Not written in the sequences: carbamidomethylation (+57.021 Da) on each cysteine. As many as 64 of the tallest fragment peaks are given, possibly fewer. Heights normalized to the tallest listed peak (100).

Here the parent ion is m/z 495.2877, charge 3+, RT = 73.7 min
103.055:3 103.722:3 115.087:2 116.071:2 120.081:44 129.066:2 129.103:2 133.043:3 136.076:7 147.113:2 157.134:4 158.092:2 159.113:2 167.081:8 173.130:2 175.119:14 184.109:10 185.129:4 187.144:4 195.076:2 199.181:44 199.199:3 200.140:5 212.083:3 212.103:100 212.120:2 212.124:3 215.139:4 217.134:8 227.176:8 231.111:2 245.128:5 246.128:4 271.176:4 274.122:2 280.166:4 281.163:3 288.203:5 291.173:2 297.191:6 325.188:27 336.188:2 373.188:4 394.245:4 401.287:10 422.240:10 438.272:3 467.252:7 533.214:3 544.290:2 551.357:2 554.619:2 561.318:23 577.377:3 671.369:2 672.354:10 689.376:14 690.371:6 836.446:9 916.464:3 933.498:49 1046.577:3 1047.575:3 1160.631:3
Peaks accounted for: y1 +R at 175.119, y2 +L at 288.203, y3 +L at 401.287, y4 +C at 561.318, y4(2+) at 281.163, y5 +Q at 689.376, y6 +F at 836.446, y7 +P at 933.498, y7(2+) at 467.252, y8 +I at 1046.577, y9 +N at 1160.631, b2 +LI at 227.176, b4 +PN at 438.272, b5 +I at 551.357, y1-17 at 158.092, y2-17 at 271.176, y4-17 at 544.290, y5-17 at 672.354, y7-17 at 916.464, a2 at 199.181, PN-28 internal at 184.109, PN internal at 212.103, PF-28 internal at 217.134, PF internal at 245.128, CL-28 internal at 246.128, CL internal at 274.122, IPN internal at 325.188, PFQ internal at 373.188, PNIP internal at 422.240, imm F at 120.081, imm C(cam) at 133.043, y8 isotope at 1047.575
Candidates, best first:
1) LIPNIPFQCLLR	confident
Calculated monoisotopic mass: 1482.8381 Da
Precursor error: +2.1 ppm
Matched intensity: 81%
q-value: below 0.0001
Neutral mass: 1482.841 Da

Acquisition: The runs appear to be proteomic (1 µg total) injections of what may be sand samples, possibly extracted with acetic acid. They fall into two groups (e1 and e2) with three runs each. Digestion: trypsin. Fragmentation mode: HCD.